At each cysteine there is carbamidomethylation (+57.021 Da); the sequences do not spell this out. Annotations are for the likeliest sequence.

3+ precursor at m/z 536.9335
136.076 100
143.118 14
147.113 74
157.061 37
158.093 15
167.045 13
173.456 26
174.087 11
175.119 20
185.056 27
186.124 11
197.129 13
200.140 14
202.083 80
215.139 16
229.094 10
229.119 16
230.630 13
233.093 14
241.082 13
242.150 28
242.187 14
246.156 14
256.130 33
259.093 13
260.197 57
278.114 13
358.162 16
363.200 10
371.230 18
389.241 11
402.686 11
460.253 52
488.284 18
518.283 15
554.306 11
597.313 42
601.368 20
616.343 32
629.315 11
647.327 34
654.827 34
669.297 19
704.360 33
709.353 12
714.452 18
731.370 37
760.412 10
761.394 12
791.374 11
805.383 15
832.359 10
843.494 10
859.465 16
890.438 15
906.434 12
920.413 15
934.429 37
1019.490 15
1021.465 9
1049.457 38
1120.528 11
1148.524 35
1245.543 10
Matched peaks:
immonium Y	136.076
y1	147.113
a2	174.087
b2-NH3	185.056
b2	202.083
int(EE-H2O)	241.082
y2-H2O	242.187
int(EE)	259.093
y2	260.197
y3-H2O	371.230
y3	389.241
y4	518.283
y9 2+	597.313
y5-H2O	629.315
y5	647.327
y10 2+	654.827
b6-NH3	669.297
y11 2+	704.360
y6	760.412
b7-NH3	832.359
Best match: SNVDNRYIEEELK - very high
Modified residues: none
Calculated monoisotopic mass: 1607.7791 Da
Error: -0.3 ppm
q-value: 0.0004
Protein match: DNA gyrase subunit A (gyrA, D5RE79)
Position in protein: 2-14
Observed mass: 1607.779 Da
Order not fixed by the main ion series: S1-N2, N5-Y7

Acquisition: The sample originates from Fusobacterium nucleatum subsp. nucleatum ATCC 23726. Recorded for this sample: strain: ATCC 23726; material: cells; genome: NZ_CP028109.1. Proteolysis was carried out with trypsin. Note that the data were acquired on Orbitrap Fusion with HCD fragmentation.